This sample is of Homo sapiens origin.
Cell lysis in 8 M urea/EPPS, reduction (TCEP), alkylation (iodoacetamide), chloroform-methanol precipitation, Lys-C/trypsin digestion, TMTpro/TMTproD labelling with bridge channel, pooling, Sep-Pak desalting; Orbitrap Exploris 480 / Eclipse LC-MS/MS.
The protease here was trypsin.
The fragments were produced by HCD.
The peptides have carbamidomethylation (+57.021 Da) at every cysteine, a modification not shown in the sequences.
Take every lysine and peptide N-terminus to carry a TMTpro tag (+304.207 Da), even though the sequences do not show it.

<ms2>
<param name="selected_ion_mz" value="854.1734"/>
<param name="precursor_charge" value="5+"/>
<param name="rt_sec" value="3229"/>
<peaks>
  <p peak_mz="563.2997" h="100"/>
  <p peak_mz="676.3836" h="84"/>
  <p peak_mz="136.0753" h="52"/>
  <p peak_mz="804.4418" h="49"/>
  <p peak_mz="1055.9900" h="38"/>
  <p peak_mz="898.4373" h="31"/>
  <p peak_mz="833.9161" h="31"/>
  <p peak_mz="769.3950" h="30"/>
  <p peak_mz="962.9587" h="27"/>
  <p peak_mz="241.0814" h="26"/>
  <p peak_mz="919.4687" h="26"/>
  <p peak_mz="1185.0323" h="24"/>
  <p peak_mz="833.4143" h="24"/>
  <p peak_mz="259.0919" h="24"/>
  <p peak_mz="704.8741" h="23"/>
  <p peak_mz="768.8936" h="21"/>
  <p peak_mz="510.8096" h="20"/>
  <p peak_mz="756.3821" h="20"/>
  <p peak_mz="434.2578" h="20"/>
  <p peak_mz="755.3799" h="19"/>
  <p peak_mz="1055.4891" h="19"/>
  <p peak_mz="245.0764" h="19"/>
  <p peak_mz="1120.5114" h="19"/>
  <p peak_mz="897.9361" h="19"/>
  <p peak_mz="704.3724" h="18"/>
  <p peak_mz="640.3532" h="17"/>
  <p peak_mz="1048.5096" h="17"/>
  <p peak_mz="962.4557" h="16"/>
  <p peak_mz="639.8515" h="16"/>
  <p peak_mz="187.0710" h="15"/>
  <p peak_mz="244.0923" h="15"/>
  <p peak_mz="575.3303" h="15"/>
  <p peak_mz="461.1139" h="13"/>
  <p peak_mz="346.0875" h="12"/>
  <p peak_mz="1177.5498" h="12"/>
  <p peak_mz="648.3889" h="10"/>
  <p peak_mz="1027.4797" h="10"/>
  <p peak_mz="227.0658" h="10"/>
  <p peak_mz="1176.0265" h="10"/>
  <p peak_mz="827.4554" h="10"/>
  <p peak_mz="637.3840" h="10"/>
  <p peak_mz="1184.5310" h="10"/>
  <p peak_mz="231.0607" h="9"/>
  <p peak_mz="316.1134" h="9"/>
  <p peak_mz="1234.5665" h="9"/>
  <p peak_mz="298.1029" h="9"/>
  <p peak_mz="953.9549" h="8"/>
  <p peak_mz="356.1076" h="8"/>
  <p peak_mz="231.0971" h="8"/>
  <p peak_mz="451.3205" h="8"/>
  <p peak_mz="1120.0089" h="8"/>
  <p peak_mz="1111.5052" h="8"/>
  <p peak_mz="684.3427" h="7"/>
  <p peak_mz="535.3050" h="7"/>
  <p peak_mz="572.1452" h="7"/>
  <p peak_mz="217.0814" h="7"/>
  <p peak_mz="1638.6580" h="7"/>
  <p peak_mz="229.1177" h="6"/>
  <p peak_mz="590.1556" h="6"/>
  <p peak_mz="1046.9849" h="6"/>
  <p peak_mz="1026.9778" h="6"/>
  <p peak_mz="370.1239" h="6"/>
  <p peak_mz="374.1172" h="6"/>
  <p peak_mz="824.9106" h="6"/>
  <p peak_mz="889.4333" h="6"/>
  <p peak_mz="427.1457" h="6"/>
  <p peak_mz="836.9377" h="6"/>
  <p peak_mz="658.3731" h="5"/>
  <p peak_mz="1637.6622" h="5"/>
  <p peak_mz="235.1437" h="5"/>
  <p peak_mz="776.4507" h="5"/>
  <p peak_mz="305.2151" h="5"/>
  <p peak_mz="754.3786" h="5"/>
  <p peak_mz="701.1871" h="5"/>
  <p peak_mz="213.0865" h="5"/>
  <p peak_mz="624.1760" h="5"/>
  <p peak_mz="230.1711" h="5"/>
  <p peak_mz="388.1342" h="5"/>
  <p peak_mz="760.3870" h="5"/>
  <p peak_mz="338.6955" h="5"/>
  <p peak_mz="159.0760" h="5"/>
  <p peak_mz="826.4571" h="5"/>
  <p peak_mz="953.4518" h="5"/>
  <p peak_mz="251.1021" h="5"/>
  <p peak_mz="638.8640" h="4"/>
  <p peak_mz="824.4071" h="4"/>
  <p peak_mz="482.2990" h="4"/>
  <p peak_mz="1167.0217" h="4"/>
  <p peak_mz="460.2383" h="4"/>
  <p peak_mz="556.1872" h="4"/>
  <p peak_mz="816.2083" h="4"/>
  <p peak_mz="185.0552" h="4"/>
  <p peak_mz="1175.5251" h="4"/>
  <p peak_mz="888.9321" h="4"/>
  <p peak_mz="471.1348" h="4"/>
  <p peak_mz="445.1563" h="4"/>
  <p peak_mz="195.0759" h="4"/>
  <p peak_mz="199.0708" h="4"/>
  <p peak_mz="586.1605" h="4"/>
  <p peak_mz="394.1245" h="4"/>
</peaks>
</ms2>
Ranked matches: {"EEIQDEEDDDDYVEEGEEEEEEEEGGLRGEK": "very high, 99%"}
Mods: only the fixed ones
Molecular formula: C162[13C]14H266N38[15N]4O80
Calculated monoisotopic mass: 4265.8388 Da
Mass error: -1.9 ppm
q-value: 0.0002
Protein: Acidic leucine-rich nuclear phosphoprotein 32 family member E (ANP32E, Q9BTT0)
Taxon: Homo sapiens
Neutral mass: 4265.831 Da
Order taken from the database: Y12-V13, G26-R28, G29-E30
Fragment annotation:
451.3205 → y1
637.3840 → y3
482.2990 → y6++
510.8096 → y7++
575.3303 → y8++
639.8515 → y9++
704.3724 → y10++
768.8936 → y11++
833.4143 → y12++
897.9361 → y13++
962.4557 → y14++
1026.9778 → y15++
1055.4891 → y16++
1120.0089 → y17++
1184.5310 → y18++
434.2578 → b1
563.2997 → b2
676.3836 → b3
804.4418 → b4
919.4687 → b5
1048.5096 → b6
1177.5498 → b7
1637.6622 → b11
776.4507 → y4-NH3
760.3870 → y11-NH3++
824.4071 → y12-H2O++
888.9321 → y13-H2O++
953.4518 → y14-H2O++
1046.9849 → y16-NH3++
1111.5052 → y17-NH3++
1175.5251 → y18-H2O++
1176.0265 → y18-NH3++
658.3731 → b3-H2O
535.3050 → a2
648.3889 → a3
159.0760 → internal-EG-CO
187.0710 → internal-EG
217.0814 → internal-DE-CO
227.0658 → internal-DE-H2O
229.1177 → internal-VE
231.0607 → internal-DD
231.0971 → internal-EE-CO
241.0814 → internal-EE-H2O
244.0923 → internal-QD
245.0764 → internal-DE
259.0919 → internal-EE
298.1029 → internal-EEG-H2O
316.1134 → internal-EEG
346.0875 → internal-DDD
356.1076 → internal-DEE-H2O
370.1239 → internal-EEE-H2O
374.1172 → internal-DEE
388.1342 → internal-EEE
394.1245 → internal-DDY
445.1563 → internal-EEGE
461.1139 → internal-DDDD
136.0753 → imm. Y
305.2151 → cleaved tag
640.3532 → y9++ M+1
704.8741 → y10++ M+1
769.3950 → y11++ M+1
824.9106 → y12-H2O++ M+1
833.9161 → y12++ M+1
889.4333 → y13-H2O++ M+1
898.4373 → y13++ M+1
953.9549 → y14-H2O++ M+1
962.9587 → y14++ M+1
1027.4797 → y15++ M+1
1055.9900 → y16++ M+1
1120.5114 → y17++ M+1
1185.0323 → y18++ M+1
1638.6580 → b11 M+1